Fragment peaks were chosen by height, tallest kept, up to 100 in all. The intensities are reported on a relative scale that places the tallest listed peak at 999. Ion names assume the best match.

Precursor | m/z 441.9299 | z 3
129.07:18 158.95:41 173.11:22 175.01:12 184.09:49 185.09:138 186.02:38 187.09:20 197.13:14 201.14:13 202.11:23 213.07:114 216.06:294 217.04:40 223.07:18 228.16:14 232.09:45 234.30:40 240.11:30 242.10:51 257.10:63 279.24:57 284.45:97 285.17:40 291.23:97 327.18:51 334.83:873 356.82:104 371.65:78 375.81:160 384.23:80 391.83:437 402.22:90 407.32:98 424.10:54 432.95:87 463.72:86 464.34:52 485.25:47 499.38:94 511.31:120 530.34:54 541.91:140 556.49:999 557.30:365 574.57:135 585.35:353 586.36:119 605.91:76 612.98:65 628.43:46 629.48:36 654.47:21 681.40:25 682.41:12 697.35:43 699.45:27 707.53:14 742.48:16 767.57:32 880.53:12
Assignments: y2 232.09, y5++ 279.24, y6 742.48, y7++ 407.32, y8++ 463.72, y9++ 499.38, y10++ 556.49, y11++ 612.98, b2 213.07, b3 327.18, b5 511.31, b7 767.57, b7++ 384.23, b8++ 432.95, a2 185.09
ID: VINALAK[Carbamidomethyl]PIDGR (fairly high)
Theoretical neutral mass: 1322.7670 Da; Precursor mass error: +0.6 ppm; Explained intensity: 32%; Cleavages seen: 9 of 11; Measured neutral mass: 1322.768 Da

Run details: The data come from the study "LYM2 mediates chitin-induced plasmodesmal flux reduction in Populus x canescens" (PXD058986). In terms of species, the sample is from Populus tremula x Populus alba. Conditions of this sample: strain: INRA 717-1B4; material: leaf; extract: chitin bead affinity pull-down, SDS-PAGE gel slice in-gel tryptic digest. The proteins underwent trypsin digestion. Mass spectrometer used: LTQ Orbitrap Velos. Fragment m/z values are accurate only to about 0.5.